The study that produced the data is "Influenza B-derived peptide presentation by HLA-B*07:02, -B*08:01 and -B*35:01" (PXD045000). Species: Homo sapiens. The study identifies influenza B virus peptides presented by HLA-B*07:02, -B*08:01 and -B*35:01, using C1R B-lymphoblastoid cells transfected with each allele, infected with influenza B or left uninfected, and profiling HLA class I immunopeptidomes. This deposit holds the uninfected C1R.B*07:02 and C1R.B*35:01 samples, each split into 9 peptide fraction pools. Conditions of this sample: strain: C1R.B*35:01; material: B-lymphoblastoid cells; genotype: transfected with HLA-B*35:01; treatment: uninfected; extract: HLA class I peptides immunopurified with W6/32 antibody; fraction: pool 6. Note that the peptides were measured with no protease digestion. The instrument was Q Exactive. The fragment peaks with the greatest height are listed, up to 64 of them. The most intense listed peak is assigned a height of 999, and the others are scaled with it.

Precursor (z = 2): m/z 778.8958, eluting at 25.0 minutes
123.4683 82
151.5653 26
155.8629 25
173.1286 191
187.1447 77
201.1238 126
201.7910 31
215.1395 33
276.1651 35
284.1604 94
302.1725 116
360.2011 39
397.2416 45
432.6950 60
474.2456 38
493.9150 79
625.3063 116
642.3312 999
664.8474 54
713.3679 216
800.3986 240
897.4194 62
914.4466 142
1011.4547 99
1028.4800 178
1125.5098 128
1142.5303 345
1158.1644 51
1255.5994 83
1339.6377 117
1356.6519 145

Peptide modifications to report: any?
No, there is none to report.

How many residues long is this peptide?
Residues: 15.

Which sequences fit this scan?
TVTLNNNSAPANRAN
Estimated probability: 99%

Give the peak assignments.
642.3312 = y6, 1142.5303 = y11, 800.3986 = y8, 713.3679 = y7, 173.1286 = a2, 1028.4800 = y10, 1356.6519 = y13, 914.4466 = y9, 1125.5098 = y11-NH3, 201.1238 = b2, 1339.6377 = y13-NH3, 625.3063 = y6-NH3, 302.1725 = b3, 1011.4547 = y10-NH3, 284.1604 = b3-H2O, 1255.5994 = y12, 187.1447 = internal TL-CO, 897.4194 = y9-NH3, 397.2416 = b4-H2O, 360.2011 = y3, 474.2456 = y4, 215.1395 = internal TL